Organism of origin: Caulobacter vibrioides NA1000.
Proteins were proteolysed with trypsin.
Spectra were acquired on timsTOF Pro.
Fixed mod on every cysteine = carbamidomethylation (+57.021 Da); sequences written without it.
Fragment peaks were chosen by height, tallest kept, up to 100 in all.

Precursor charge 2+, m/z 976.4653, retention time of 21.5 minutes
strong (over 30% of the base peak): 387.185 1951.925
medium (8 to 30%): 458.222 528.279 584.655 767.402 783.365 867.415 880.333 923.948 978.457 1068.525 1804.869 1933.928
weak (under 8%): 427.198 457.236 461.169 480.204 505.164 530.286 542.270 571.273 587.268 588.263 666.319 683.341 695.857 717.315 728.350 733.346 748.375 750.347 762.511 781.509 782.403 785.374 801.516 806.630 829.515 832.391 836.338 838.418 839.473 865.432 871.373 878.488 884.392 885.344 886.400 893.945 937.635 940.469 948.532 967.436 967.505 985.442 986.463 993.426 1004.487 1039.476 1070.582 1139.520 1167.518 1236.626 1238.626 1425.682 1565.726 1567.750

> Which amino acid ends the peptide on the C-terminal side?
Residue: glutamate (E).

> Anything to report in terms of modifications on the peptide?
None.

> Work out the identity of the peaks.
1951.925: precursor
387.185: y4
1804.869: b20
458.222: y5
528.279: b6
783.365: b17++
767.402: b9
867.415: b19++
1068.525: b12
893.945: b20-H2O++
457.236: b5
683.341: b15++
967.436: y10-H2O
1236.626: b14
1167.518: y12-H2O
587.268: y6
884.392: y9
1565.726: b17
985.442: y10

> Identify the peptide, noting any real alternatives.
KAGEAAPAAAETPAEEAPAAE - 0.99

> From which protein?
Large ribosomal subunit protein uL3 (rplC, Q9A8V3), residues 229 to 249.

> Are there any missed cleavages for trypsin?
Uncut after K1; total 1.